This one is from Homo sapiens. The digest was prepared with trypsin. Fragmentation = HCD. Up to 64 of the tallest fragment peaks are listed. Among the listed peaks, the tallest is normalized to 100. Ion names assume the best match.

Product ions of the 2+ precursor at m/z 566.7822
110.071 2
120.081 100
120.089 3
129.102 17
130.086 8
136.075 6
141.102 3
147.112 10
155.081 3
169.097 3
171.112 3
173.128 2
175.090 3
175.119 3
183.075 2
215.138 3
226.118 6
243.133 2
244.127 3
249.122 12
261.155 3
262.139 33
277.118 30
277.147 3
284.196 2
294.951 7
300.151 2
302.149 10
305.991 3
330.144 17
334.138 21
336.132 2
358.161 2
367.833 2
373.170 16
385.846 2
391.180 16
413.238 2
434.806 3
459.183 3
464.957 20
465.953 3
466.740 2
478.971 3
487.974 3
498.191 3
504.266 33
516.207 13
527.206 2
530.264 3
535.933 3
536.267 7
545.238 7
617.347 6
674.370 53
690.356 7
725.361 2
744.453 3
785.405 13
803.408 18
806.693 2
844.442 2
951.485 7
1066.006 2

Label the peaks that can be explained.
y1 147.112 | y2 262.139 | y3 391.180 | y4 504.266 | y5 617.347 | y6 674.370 | y7 803.408 | b2 183.075 | b3 330.144 | b4 459.183 | b5 516.207 | y1-H2O 129.102 | y1-NH3 130.086 | y2-H2O 244.127 | y3-H2O 373.170 | y7-H2O 785.405 | y8-H2O++ 466.740 | b5-H2O 498.191 | a2 155.081 | a3 302.149 | GL internal 171.112 | LE-CO internal 215.138 | LE internal 243.133 | FE-CO internal 249.122 | FE internal 277.118 | GLL internal 284.196 | FEG internal 334.138 | LED internal 358.161 | EGLL internal 413.238 | immonium F 120.081

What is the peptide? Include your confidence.
* [Gln->pyro-Glu]-QAFEGLLEDK	highly likely, 90%

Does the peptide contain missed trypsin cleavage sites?
No.